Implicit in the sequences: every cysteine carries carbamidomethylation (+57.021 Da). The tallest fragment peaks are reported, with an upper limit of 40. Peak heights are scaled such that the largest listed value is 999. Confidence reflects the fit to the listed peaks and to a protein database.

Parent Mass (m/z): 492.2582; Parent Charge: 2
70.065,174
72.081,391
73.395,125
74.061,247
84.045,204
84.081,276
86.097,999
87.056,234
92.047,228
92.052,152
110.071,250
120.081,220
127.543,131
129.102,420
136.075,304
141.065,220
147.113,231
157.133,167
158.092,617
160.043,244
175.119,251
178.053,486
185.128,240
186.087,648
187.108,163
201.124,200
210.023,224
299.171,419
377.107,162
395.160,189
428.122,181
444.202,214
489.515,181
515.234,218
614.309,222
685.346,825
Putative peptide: NAIAVAHCK, 0.99
Modified residues: only the fixed ones
Mass error: +0.0 ppm
Bonds covered: 6 of 8
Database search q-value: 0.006
Measured neutral mass: 982.502 Da
Fragment annotation: 72.081 is imm. V | 84.081 is imm. K-NH3 | 86.097 is imm. L/I | 87.056 is a1 | 110.071 is imm. H | 129.102 is y1-H2O | 147.113 is y1 | 157.133 is int. AI-CO | 158.092 is a2 | 185.128 is int. AI | 186.087 is b2 | 299.171 is b3 | 444.202 is y3 | 515.234 is y4 | 614.309 is y5 | 685.346 is y6

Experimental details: Experimental condition: organism: bacterioplankton community (unclassified bacteria); material: seawater, 0.2-3 µm filter fraction (free-living bacteria); setting: coastal North Sea, 1 m depth, spring phytoplankton bloom; time: sampling day 7; time of day: 9 pm (late); fraction: gel slice 20. The protease used was trypsin. Tandem mass spectra were obtained on Q Exactive by means of HCD fragmentation.